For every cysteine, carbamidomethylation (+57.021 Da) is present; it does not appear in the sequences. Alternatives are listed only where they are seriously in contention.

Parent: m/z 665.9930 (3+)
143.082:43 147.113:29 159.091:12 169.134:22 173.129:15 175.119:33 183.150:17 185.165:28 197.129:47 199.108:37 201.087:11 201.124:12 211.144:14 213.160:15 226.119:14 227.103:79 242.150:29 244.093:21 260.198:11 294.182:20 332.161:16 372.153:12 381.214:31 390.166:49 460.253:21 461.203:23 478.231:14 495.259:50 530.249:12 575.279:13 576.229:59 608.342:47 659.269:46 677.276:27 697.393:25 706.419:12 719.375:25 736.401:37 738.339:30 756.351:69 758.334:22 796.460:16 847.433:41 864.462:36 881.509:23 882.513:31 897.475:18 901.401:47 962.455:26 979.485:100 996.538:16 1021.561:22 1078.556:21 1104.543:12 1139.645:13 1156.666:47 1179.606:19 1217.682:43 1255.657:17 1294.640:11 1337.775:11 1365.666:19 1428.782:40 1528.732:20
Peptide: AAVPEYADTVDQQLNSFK
Confidence: firm, 99%
Calculated monoisotopic mass: 1994.9585 Da
Intensity explained: 48%
Residues whose order the peaks leave open: P4-E5
Peaks accounted for: 143.082 b2 | 147.113 y1 | 242.150 b3 | 294.182 y2 | 372.153 int. DQQ | 381.214 y3 | 390.166 int. PEY | 461.203 int. PEYA | 478.231 y4-NH3 | 495.259 y4 | 576.229 int. PEYAD | 608.342 y5 | 677.276 int. PEYADT | 719.375 y6-NH3 | 736.401 y6 | 756.351 y13-NH3^2 | 847.433 y7-NH3 | 864.462 y7 | 962.455 y8-NH3 | 979.485 y8 | 1078.556 y9 | 1179.606 y10 | 1294.640 y11 | 1365.666 y12 | 1528.732 y13

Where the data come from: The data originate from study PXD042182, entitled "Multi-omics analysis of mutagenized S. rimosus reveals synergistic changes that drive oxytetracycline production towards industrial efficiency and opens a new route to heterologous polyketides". Taxon: Streptomyces rimosus subsp. rimosus. Recorded for this sample: material: cells. Digestion enzyme: trypsin. What were the spectra measured on? Q Exactive HF. Note that fragments of known charge are reported as if singly charged.